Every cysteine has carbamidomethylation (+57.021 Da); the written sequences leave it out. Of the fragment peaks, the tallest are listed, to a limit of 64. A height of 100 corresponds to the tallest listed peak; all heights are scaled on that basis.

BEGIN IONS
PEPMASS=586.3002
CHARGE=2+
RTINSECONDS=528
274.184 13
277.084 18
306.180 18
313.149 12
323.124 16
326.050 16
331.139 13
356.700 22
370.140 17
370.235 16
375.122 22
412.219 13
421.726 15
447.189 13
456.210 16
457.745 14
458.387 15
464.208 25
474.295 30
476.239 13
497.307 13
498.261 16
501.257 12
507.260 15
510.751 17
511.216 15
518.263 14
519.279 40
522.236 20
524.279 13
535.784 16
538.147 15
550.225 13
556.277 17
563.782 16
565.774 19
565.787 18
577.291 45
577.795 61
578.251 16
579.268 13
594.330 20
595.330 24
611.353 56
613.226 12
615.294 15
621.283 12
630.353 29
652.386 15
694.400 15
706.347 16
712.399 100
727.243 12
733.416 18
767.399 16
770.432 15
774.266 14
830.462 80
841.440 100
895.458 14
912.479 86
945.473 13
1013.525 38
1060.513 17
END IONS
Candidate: TGTAETHSLVR
P(correct): 99%
PTMs: none
Molecular formula: C48H82N16O18
Cleavages seen: 8 of 10
Precursor neutral mass: 1170.586 Da
Residues the ladder does not order: S8-L9, V10-R11
What each peak is: y(2) at 274.184, y(5)++ at 306.180, b(4)-H2O at 313.149, y(6)++ at 356.700, y(3)-NH3 at 370.235, y(7)-H2O++ at 412.219, y(4) at 474.295, y(9)-H2O++ at 498.261, y(9)++ at 507.260, y(10)++ at 535.784, prec-H2O++ at 577.291, prec-NH3++ at 577.795, y(5)-NH3 at 594.330, y(5) at 611.353, y(6)-H2O at 694.400, y(6) at 712.399, y(7) at 841.440, y(8)-NH3 at 895.458, y(8) at 912.479, y(9) at 1013.525

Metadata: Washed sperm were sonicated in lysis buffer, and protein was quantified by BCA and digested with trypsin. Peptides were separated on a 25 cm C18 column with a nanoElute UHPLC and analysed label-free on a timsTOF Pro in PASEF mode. Sample details: organism: Macaca fascicularis; material: sperm. Peptides were generated by digestion with trypsin. MS used: timsTOF Pro.